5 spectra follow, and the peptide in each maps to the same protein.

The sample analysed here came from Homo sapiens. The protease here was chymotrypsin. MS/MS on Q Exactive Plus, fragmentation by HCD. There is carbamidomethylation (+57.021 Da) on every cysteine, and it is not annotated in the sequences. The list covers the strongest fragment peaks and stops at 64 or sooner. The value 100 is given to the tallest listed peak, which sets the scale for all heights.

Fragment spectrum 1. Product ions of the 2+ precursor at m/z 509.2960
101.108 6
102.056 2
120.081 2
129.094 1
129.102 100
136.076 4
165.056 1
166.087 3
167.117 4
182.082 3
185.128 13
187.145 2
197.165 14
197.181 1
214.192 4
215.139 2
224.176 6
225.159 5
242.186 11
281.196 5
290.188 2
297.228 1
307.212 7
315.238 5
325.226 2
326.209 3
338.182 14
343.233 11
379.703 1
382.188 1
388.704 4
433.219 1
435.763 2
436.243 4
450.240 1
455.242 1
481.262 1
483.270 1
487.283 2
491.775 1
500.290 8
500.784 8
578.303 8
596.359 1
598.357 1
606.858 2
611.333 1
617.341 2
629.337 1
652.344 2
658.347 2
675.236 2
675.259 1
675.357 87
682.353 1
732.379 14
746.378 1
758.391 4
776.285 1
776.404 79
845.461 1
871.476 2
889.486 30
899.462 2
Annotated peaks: y1 +F 166.087, y4 +RGA 450.240, y6 +GA 578.303, y7 +P 675.357, y7 2+ 338.182, y8 +T 776.404, y8 2+ 388.704, y9 +I 889.486, b2 +KI 242.186, b3 +T 343.233, y4-NH3 433.219, y8-H2O 758.391, y8-H2O 2+ 379.703, y9-H2O 871.476, y9-H2O 2+ 436.243, b2-H2O 224.176, b2-NH3 225.159, b3-H2O 325.226, b3-NH3 326.209, a1 101.108, a2 214.192, a3 315.238, parent-H2O 2+ 500.290, parent-NH3 2+ 500.784, internal IT-CO 187.145, internal IT 215.139, immonium F 120.081
Possible identities: {"KITPGARGAF": "near certain"}

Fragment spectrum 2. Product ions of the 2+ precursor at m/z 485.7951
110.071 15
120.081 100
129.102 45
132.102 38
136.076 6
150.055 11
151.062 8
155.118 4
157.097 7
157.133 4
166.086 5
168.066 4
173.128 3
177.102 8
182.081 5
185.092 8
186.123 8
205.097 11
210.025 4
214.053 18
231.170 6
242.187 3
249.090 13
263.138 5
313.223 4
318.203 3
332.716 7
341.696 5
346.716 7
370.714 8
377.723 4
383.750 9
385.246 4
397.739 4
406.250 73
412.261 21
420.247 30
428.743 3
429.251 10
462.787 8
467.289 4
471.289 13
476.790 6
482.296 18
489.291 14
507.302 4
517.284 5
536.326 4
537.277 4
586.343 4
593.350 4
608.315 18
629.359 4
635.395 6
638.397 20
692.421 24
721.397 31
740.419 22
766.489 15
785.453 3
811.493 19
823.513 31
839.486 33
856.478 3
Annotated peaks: y1 +L 132.102, y2 +V 231.170, y4 +PG 385.246, y5 +P 482.296, y6 +R 638.397, y7 +K 766.489, y7 2+ 383.750, y8 +G 823.513, y8 2+ 412.261, b2 +FG 205.097, b4 +KR 489.291, b5 +P 586.343, b7 +PG 740.419, b7 2+ 370.714, b8 +V 839.486, b8 2+ 420.247, a2 177.102, a8 811.493, parent-H2O 2+ 476.790, internal GV-CO 129.102, internal GV 157.097, internal GK 186.123, immonium F 120.081
Possible identities: {"FGKRPPGVL": "near certain"}

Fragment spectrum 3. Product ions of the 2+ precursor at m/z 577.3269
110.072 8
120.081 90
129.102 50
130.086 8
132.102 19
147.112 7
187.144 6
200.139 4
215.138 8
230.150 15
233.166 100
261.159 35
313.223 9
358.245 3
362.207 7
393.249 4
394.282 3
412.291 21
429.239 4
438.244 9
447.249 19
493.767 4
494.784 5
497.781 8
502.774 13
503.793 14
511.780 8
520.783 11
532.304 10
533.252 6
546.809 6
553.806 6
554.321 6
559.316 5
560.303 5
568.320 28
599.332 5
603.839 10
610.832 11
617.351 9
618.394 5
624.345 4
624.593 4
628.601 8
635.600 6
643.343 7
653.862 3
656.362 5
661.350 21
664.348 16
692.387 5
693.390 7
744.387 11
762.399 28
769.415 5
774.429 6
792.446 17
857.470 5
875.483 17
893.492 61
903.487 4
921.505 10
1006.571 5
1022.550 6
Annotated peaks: y1 +L 132.102, y6 664.348, y8 +TK 893.492, y8 2+ 447.249, y9 +L 1006.571, y9 2+ 503.793, b2 +FL 261.159, b3 +T 362.207, b5 +KK 618.394, b8 +SSE 921.505, b9 +T 1022.550, b9 2+ 511.780, y2-H2O 215.138, y7-H2O 774.429, y8-H2O 875.483, y8-H2O 2+ 438.244, y9-H2O 2+ 494.784, b8-H2O 903.487, b9-H2O 2+ 502.774, a2 233.166, parent-H2O 2+ 568.320, internal TK 230.150, internal TKK 358.245, immonium F 120.081
Possible identities: {"FLTKKSSETL": "near certain"}

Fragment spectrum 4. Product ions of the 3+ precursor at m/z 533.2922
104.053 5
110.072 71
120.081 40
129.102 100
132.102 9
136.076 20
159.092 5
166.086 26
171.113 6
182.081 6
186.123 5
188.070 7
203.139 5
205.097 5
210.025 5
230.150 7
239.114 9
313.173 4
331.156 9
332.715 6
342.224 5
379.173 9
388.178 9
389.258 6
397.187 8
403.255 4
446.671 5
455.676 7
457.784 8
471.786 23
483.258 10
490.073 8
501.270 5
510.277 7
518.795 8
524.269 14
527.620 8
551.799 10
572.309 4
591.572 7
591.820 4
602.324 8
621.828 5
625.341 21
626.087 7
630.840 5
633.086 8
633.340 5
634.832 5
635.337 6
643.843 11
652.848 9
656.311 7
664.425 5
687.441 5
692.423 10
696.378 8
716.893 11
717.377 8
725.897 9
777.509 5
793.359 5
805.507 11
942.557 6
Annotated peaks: y1 +F 166.086, y5 656.311, y6 +H 793.359, y6 2+ 397.187, b2 +GK 186.123, b3 +R 342.224, b7 692.423, b8 +L 805.507, b8 2+ 403.255, b9 +H 942.557, b9 2+ 471.786, b10 2+ +C 551.799, b11 2+ +T 602.324, b12 2+ +T 652.848, b13 2+ +K 716.893, y6-H2O 2+ 388.178, b12-H2O 2+ 643.843, a7 664.425, a8 777.509, parent-NH3 3+ 527.620, internal TK 230.150, immonium H 110.072, immonium F 120.081
Possible identities: {"GKRPPGVLHCTTKF": "near certain"}

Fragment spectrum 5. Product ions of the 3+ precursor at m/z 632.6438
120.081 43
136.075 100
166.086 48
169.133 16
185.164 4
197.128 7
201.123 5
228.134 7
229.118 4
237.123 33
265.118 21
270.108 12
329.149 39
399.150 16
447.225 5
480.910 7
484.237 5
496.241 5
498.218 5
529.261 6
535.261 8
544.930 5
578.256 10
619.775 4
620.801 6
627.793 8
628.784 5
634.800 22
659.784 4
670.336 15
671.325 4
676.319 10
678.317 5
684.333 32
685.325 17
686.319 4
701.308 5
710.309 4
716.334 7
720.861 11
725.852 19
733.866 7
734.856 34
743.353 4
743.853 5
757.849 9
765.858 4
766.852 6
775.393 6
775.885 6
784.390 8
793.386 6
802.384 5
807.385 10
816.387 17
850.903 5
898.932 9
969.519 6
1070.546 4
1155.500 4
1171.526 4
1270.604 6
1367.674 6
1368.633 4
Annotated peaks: y1 +F 166.086, y2 +Y 329.149, y4 +VT 529.261, y15 2+ 898.932, b2 +VP 197.128, b5 +GDE 498.218, b11 2+ 627.793, b12 2+ +L 684.333, b13 2+ +V 733.866, b14 2+ +T 784.390, b9-NH3 2+ 496.241, a2 169.133, internal VT 201.123, internal DL 229.118, internal TY-CO 237.123, internal TY 265.118, internal PGD 270.108, internal PGDE 399.150, immonium F 120.081, immonium Y 136.075
Possible identities: {"VPGDEPREKMDLVTYF": "near certain"}

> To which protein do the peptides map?
2',3'-cyclic-nucleotide 3'-phosphodiesterase (CNP, P09543).

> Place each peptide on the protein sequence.
KITPGARGAF (87-96), FLTKKSSETL (193-202), VPGDEPREKMDLVTYF (227-242), FGKRPPGVL (242-250), GKRPPGVLHCTTKF (243-256).

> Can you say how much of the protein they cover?
50/421 residues (12%).